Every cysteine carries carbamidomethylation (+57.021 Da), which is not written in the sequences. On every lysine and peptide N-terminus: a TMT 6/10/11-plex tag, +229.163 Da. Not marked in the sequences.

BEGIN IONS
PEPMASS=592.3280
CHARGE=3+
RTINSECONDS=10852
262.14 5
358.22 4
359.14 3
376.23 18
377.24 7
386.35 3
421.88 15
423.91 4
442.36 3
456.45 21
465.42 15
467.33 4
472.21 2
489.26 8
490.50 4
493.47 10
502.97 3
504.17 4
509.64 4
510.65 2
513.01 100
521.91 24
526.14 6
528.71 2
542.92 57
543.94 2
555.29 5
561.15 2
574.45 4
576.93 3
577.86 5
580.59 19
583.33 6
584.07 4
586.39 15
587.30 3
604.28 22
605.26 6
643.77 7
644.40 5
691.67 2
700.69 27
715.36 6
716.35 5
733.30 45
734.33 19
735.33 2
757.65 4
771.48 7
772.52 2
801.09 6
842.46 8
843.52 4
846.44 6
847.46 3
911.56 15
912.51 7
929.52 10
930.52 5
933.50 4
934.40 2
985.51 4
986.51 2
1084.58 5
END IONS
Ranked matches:
- LVLSEASLEDLNSR: 99%
Modified residues: only the fixed ones | Theoretical neutral mass: 1773.9675 Da | Precursor mass error: -3.0 ppm | Share of listed intensity explained: 66% | Precursor neutral mass: 1773.962 Da | Peptide ends: one end was not made by the enzyme | Order not fixed by the main ion series: L1-V2, S4-E5, S13-R14
Labelled peaks:
* 513.01 = b8-H2O^2
* 733.30 = y6
* 700.69 = b11^2
* 521.91 = b8^2
* 604.28 = y5
* 456.45 = b7-H2O^2
* 734.33 = y6 isotope
* 376.23 = y3
* 421.88 = b6^2
* 465.42 = b7^2
* 911.56 = b7-H2O
* 929.52 = b7
* 842.46 = b6
* 489.26 = y4
* 771.48 = b5
* 912.51 = b7-H2O isotope
* 846.44 = y7
* 605.26 = y5 isotope
* 715.36 = y6-H2O
* 930.52 = b7 isotope
* 555.29 = b3
* 262.14 = y2
* 467.33 = y8^2
* 843.52 = b6 isotope
* 933.50 = y8
* 442.36 = b2
* 502.97 = y9^2
* 847.46 = y7 isotope
* 934.40 = y8 isotope
* 772.52 = b5 isotope

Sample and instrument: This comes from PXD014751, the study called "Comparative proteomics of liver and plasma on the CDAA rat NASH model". Species of origin: Rattus norvegicus. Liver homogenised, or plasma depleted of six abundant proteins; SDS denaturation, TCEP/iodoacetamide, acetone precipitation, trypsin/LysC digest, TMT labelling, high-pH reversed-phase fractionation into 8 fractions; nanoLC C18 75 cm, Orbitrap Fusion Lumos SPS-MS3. The sample: strain: Han Wistar (RjHan:WI); time: 12 weeks on diet; diet: CDAA and CSAA animals mixed in one TMT plex. Enzyme: trypsin. Spectra were acquired by CID fragmentation; the instrument was Orbitrap Fusion Lumos. Expect fragment mass errors of up to 0.5 m/z.